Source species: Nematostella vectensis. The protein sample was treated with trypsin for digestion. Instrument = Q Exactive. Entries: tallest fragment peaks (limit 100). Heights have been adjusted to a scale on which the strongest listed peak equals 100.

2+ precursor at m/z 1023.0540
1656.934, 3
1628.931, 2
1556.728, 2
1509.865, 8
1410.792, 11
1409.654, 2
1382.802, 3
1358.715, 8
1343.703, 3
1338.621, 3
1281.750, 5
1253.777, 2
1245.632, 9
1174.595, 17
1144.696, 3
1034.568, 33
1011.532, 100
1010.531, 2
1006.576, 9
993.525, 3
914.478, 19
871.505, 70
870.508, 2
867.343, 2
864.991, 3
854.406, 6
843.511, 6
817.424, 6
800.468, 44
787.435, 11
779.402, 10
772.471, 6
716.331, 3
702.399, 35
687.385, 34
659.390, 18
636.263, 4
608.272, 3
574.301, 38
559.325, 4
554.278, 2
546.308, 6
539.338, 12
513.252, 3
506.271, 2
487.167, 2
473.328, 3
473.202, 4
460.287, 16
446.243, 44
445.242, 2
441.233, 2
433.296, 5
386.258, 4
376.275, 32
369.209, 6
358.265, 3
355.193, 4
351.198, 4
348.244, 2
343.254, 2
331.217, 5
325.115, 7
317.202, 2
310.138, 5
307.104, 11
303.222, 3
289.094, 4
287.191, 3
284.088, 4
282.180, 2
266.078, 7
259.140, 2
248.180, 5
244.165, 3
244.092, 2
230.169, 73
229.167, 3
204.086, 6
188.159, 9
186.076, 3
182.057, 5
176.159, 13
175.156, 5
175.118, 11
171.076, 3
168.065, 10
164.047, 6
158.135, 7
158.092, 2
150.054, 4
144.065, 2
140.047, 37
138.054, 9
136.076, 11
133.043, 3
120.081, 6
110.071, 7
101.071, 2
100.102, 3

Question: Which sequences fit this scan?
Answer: (+229.16)-TDQILAYPPDYYK(+229.16)
Conf.: 99%

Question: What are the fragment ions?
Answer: 1011.53 [y6]; 230.17 [cleaved tag]; 871.51 [b6]; 446.24 [b2]; 800.47 [b5]; 574.30 [b3]; 702.40 [y3]; 687.39 [b4]; 1034.57 [b7]; 376.28 [y1]; 914.48 [y5]; 659.39 [a4]; 1174.60 [y7]; 539.34 [y2]; 136.08 [Imm-Y]; 1006.58 [a7]; 1245.63 [y8]; 1358.72 [y9]; 817.42 [y4]; 546.31 [a3]; 772.47 [a5]; 843.51 [a6]; 331.22 [b1]; 310.14 [int. PPD]; 473.20 [int. YPPD]; 636.26 [int. PPDYY]; 303.22 [a1]; 1343.70 [b10]; 993.53 [y6-H2O]; 358.27 [y1-H2O]; 506.27 [y6²⁺]; 101.07 [Imm-Q]; 445.24 [int. LAYP]; 244.09 [int. DQ]